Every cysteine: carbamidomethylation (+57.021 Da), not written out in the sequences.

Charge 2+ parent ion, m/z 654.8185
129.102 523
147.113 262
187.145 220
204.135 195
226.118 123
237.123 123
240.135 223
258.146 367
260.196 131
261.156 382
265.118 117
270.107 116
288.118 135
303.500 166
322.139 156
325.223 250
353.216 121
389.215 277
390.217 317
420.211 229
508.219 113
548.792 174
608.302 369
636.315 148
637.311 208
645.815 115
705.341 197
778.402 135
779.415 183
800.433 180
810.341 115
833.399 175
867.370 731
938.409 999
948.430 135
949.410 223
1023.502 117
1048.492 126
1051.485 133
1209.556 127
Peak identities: y1 147.11 | y2 204.14 | y4 420.21 | y8 867.37 | y9 938.41 | y10 1051.49 | y12 1209.56 | b3 258.15 | b3-H2O 240.14 | b4-H2O 353.22 | a2 129.10 | precursor-H2O++ 645.82
First choice: VGTIAGCMVTDGK (0.99)
Modified residues: only the fixed ones | Precursor error: +0.8 ppm | Intensity explained: 44% | Cleavages seen: 7 of 12 | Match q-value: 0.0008 | Order taken from the database: G2-T3, G6-V9, T10-D11

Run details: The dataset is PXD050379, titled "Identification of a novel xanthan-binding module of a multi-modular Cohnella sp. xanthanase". Organism(s): Cohnella sp. Sample conditions: strain: 56 VKM B-36720; genome: JAZDQE000000000; material: culture supernatant (secretome); extract: in-gel tryptic digest. Protein cleavage by trypsin. For these measurements the instrument was Q Exactive HF and fragmentation was done by HCD.